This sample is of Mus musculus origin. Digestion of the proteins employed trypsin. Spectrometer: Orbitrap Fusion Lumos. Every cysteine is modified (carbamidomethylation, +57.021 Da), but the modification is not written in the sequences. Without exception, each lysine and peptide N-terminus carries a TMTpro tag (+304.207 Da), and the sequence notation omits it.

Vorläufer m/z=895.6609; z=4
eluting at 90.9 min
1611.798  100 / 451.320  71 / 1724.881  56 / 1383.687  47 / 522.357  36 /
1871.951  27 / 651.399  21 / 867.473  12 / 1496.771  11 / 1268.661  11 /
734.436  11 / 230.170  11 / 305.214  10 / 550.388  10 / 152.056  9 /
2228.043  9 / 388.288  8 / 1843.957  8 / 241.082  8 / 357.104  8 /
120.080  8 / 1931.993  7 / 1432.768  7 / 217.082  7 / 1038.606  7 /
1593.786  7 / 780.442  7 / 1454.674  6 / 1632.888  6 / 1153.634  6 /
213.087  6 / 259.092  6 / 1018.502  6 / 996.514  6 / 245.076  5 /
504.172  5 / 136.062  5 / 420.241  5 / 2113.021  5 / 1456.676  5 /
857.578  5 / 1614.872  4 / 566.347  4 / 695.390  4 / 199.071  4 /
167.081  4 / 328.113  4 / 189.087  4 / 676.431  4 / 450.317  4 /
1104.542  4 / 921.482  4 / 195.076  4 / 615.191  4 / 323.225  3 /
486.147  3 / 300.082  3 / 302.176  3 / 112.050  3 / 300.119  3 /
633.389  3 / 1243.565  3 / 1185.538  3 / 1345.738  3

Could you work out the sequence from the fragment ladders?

The 4+ precursor ion, m/z 895.6609, has neutral mass 3578.614 Da.

Reading from the C-terminal end, the y series starts at water plus a proton (19.018):
y1 451.320: +432.302 = K(+304.21)
y2 522.357: +71.037 = A
y3 651.399: +129.042 = E
y4 780.442: +129.043 = E
y5 867.473: +87.031 = S
y6 996.514: +129.041 = E
Last y -> MH+ (whole peptide): 2583.11 = a stretch that the mass alone does not identify

b series, N-terminal residue first, counted from a proton (1.007):
b1 420.241: +419.234 = D with the terminal +304.21
b? 1038.606: +618.365 = a gap that fits K(+304.21) + W (order open)
b? 1153.634: +115.028 = D
b? 1268.661: +115.027 = D
b? 1383.687: +115.026 = D
b? 1496.771: +113.084 = L/I
b? 1611.798: +115.027 = D
b? 1724.881: +113.083 = L/I
b? 1871.951: +147.070 = F

From b 1871.951, y 996.514 and the neutral mass: 712.16 = a stretch that the mass alone does not identify

These steps get as far as D{618.365}DDDLDLF{712.16}ESEEAK, leaving the gaps open. Each L may be isoleucine.

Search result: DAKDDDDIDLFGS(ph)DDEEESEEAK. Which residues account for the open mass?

- AK(tmtpro)D: calculated 618.366, observed 618.365
- GS(ph)DDEE: calculated 712.159, observed 712.16
Calculated mass 3578.613 Da; observed 3578.614 Da.

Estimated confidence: confident
Peaks accounted for:
ion	m/z
b9	1611.798
y1	451.320
b10	1724.881
b7	1383.687
y2	522.357
b11	1871.951
y3	651.399
y5	867.473
b8	1496.771
b6	1268.661
whole tag	305.214
b15-H3PO4	2228.043
a11	1843.957
int EE-H2O	241.082
imm. F	120.080
int ES	217.082
b4	1038.606
b9-H2O	1593.786
y4	780.442
b5	1153.634
int EE	259.092
y6	996.514
int DE	245.076
b1	420.241
b14-H3PO4	2113.021
int ES-H2O	199.071
int ES-CO	189.087
y3-H2O	633.389
b17-H3PO4(2+)	1243.565